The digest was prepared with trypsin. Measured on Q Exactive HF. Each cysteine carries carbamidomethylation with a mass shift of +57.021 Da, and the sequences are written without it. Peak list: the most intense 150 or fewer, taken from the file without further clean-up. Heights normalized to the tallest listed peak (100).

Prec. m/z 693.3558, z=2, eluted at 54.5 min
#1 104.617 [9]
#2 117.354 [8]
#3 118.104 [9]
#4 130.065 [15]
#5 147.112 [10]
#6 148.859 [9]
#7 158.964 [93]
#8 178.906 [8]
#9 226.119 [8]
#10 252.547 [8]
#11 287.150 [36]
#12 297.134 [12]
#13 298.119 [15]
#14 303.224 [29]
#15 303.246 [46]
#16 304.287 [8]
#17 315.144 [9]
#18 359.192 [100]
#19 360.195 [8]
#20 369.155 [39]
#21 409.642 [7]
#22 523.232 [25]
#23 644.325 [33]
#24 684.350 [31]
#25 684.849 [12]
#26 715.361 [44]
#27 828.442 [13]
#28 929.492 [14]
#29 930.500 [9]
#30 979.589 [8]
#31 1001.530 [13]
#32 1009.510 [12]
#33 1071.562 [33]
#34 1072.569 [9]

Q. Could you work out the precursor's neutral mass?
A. Using (m/z − 1.00728) × 2, the mass is 1384.697 Da.

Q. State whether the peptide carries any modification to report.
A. No reportable modification.

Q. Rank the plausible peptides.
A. QWAATLAGLDPDK (very high, 99%)

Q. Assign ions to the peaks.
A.
147.112  y1
287.150  a2
297.134  b2-18
298.119  b2-17
315.144  b2
359.192  y3
360.195  y3 M+1
369.155  b3-17
644.325  y6
684.350  precursor-18(2+)
684.849  precursor-18(2+) M+1
715.361  y7
828.442  y8
929.492  y9
930.500  y9 M+1
1009.510  b10-18
1071.562  y11
1072.569  y11 M+1

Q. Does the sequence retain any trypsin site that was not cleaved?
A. Missed sites: 0.

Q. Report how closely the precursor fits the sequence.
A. The mass error is -1.2 ppm, as the calculated m/z is 693.3566.

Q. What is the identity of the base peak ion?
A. m/z 359.192 is y3: the last 3 residues (PDK), charge 1+.